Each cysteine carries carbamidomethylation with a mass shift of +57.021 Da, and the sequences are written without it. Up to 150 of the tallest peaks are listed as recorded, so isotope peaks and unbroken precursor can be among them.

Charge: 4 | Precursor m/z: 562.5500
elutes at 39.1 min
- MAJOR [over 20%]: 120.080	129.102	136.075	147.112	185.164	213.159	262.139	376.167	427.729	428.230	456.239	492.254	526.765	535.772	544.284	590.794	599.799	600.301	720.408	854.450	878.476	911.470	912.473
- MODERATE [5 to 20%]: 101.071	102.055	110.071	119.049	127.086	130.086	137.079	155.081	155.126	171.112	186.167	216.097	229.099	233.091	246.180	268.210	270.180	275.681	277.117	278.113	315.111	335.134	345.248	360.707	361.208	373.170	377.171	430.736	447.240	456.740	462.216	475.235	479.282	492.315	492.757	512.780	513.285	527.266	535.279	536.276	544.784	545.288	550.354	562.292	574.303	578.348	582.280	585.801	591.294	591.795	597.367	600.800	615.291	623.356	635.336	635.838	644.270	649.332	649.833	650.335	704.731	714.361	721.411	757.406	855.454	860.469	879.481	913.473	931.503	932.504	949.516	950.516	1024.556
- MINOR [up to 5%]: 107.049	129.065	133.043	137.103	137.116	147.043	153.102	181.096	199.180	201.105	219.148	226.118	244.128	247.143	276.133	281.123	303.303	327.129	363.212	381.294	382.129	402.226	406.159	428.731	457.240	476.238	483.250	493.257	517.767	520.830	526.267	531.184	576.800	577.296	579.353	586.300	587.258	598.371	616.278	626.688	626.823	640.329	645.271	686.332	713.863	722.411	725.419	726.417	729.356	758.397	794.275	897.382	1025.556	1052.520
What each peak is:
y_1 +K 147.11
y_2 +V 246.18
y_3 +V 345.25
y_4 +F 492.32
y_5 +M 623.36
y_6 +P 720.41
y_6++ 360.71
y_8 +GT 878.48
y_9 +A 949.52
b_4 479.28
b_5 +V 578.35
b_6 +F 725.42
b_6++ 363.21
b_7++ +E 427.73
b_8++ +E 492.25
b_9++ +S 535.77
b_10++ +Q 599.80
b_11++ +V 649.33
y_1-H2O 129.10
y_1-NH3 130.09
y_7-H2O++ 402.23
y_8-H2O 860.47
y_8-H2O++ 430.74
y_9-H2O 931.50
b_8-H2O++ 483.25
b_9-H2O 1052.52
b_9-H2O++ 526.77
b_10-H2O++ 590.79
b_11-H2O++ 640.33
a_5 550.35
int. PMF 376.17
int. FEE 406.16
int. PMFV 475.24
int. PMFVV 574.30
immonium Q 101.07
immonium E 102.06
immonium H 110.07
immonium F 120.08
y_6++ 13C 361.21
int. PMF 13C 377.17
b_7++ 13C 428.23
b_7++ 13C2 428.73
int. PMFV 13C 476.24
b_8++ 13C 492.76
b_8++ 13C2 493.26
b_9-H2O++ 13C 527.27
b_9++ 13C 536.28
b_5 13C 579.35
b_10-H2O++ 13C 591.29
b_10-H2O++ 13C2 591.80
b_10++ 13C 600.30
b_10++ 13C2 600.80
b_11++ 13C 649.83
b_11++ 13C2 650.34
y_6 13C 721.41
y_6 13C2 722.41
b_6 13C 726.42
y_8 13C 879.48
y_9-H2O 13C 932.50
y_9 13C 950.52
Possible sequences:
#1 KRGHVFEESQVAGTPMFVVK isolated at M+1 [90%]
PTMs: none | Calculated monoisotopic mass: 2245.1678 Da | Intensity explained: 46% | Bonds covered: 15 of 19 | Protein match: Elongation factor 2 (EEF2, P13639) | Protein positions: 766-785

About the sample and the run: The material is from Homo sapiens. Conditions of this sample: strain: HEK293; material: cells; extract: total proteome; method: SILAC labelling; fraction: 10. For digestion, trypsin was used. The fragments were produced by HCD.